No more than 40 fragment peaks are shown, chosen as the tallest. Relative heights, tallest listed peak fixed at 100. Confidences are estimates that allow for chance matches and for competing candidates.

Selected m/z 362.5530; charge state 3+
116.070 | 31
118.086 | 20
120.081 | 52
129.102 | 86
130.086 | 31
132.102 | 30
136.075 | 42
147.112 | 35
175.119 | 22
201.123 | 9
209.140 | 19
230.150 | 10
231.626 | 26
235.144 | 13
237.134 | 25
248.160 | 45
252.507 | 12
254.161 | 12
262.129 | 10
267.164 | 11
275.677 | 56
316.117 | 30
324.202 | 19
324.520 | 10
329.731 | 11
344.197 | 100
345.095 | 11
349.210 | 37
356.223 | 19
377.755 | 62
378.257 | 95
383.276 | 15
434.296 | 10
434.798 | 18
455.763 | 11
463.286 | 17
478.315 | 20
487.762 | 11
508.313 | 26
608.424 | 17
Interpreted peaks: 147.112 y1, 248.160 y2, 508.313 y4, 237.134 b2, 129.102 y1-18, 130.086 y1-17, 230.150 y2-18, 116.070 y2-17^2, 231.626 b4-17^2, 209.140 a2, 120.081 imm F
Sequence: HVKNVFITK (confidence 99%)
Theoretical neutral mass: 1084.6393 Da | Cleavages seen: 4 of 8 | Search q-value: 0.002 | Source protein: Bis(5'-adenosyl)-triphosphatase ENPP4 (ENPP4, Q9Y6X5) | Position in protein: 61-69 | Organism: Homo sapiens | Neutral mass: 1084.637 Da | Residues whose order the peaks leave open: H1-V2, K3-V5, F6-I7

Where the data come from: The sample was sourced from Homo sapiens. Recorded for this sample: strain: LP-1; material: cell line MHC class I immunopeptides; extract: 20% acetonitrile C18 elution. No protease step here; the peptides were measured undigested. Acquisition: HCD on Q Exactive.